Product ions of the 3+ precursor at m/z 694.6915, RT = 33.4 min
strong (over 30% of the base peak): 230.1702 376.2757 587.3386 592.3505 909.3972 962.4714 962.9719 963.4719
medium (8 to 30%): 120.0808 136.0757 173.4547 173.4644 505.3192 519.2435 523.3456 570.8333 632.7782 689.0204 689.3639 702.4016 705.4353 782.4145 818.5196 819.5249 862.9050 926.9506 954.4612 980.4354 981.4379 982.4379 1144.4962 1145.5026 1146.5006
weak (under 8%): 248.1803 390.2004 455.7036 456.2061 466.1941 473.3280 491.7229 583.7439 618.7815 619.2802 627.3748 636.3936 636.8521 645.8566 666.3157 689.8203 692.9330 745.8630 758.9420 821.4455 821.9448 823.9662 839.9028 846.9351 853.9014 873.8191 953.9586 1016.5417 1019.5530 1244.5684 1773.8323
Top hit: not identified

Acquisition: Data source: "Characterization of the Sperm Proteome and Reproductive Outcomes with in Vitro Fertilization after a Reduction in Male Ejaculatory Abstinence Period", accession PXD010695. The sample was obtained from Homo sapiens. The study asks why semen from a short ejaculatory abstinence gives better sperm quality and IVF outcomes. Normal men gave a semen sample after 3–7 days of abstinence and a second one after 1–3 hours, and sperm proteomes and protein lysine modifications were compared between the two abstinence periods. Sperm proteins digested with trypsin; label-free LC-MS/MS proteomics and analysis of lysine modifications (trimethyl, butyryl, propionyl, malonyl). Proteolytic enzyme: trypsin. Peptides were fragmented with HCD and the spectra were recorded on Orbitrap Fusion.